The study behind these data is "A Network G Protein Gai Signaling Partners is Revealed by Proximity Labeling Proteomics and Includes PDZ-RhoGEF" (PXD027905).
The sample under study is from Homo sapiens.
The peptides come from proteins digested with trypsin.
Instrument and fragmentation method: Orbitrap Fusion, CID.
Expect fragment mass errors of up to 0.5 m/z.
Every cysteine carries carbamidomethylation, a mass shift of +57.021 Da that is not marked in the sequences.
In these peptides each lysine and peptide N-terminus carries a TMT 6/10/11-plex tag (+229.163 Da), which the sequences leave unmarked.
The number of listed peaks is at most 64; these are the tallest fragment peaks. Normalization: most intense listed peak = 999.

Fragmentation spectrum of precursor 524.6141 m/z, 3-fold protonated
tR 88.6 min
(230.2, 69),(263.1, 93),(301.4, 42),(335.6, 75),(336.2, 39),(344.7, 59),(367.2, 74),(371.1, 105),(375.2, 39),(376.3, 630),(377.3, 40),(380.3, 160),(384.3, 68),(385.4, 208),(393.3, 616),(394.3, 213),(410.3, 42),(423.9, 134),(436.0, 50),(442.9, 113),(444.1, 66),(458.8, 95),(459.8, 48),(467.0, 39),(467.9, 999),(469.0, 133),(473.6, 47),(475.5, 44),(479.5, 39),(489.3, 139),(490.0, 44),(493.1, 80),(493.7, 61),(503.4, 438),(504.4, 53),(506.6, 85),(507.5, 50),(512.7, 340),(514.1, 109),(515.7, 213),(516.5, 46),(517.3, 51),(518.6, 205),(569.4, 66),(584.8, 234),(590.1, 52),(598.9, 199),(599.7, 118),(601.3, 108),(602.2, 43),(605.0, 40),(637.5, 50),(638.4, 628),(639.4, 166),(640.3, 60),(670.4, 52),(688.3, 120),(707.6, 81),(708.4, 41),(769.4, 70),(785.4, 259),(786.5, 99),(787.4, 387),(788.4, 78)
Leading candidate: HFSSVM[Oxidation]DFK
Probability correct: 99%
Mods: oxidation on M6
Molecular formula: C66[13C]8H112N14[15N]2O19S
Monoisotopic mass: 1570.8219 Da
Error: -0.9 ppm
Intensity explained: 55%
Cleavages seen: 6 of 8
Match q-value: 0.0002
Source protein: Amphoterin-induced protein 2 (AMIGO2, Q86SJ2)
Protein's organism: Homo sapiens
Order taken from the database: F2-S3, D7-F8
Matched peaks:
(230.2, 69) (unassigned),(263.1, 93) (unassigned),(301.4, 42) (unassigned),(335.6, 75) (unassigned),(336.2, 39) (unassigned),(344.7, 59) (b4++),(367.2, 74) (b1+),(371.1, 105) (unassigned),(375.2, 39) (unassigned),(376.3, 630) (y1+),(377.3, 40) (y1+ 13C),(380.3, 160) (unassigned),(384.3, 68) (unassigned),(385.4, 208) (b5-H2O++),(393.3, 616) (y4++),(394.3, 213) (unassigned),(410.3, 42) (unassigned),(423.9, 134) (unassigned),(436.0, 50) (unassigned),(442.9, 113) (y5++),(444.1, 66) (unassigned),(458.8, 95) (b6-H2O++),(459.8, 48) (unassigned),(467.0, 39) (unassigned),(467.9, 999) (b6++),(469.0, 133) (unassigned),(473.6, 47) (unassigned),(475.5, 44) (unassigned),(479.5, 39) (unassigned),(489.3, 139) (unassigned),(490.0, 44) (unassigned),(493.1, 80) (unassigned),(493.7, 61) (unassigned),(503.4, 438) (unassigned),(504.4, 53) (unassigned),(506.6, 85) (unassigned),(507.5, 50) (unassigned),(512.7, 340) (unassigned),(514.1, 109) (unassigned),(515.7, 213) (unassigned),(516.5, 46) (unassigned),(517.3, 51) (unassigned),(518.6, 205) (prec-H2O+++),(569.4, 66) (unassigned),(584.8, 234) (unassigned),(590.1, 52) (unassigned),(598.9, 199) (b8++),(599.7, 118) (unassigned),(601.3, 108) (b3+),(602.2, 43) (b3+ 13C),(605.0, 40) (unassigned),(637.5, 50) (unassigned),(638.4, 628) (y3+),(639.4, 166) (y3+ 13C),(640.3, 60) (unassigned),(670.4, 52) (unassigned),(688.3, 120) (b4+),(707.6, 81) (unassigned),(708.4, 41) (unassigned),(769.4, 70) (unassigned),(785.4, 259) (y4+),(786.5, 99) (y4+ 13C),(787.4, 387) (b5+),(788.4, 78) (b5+ 13C)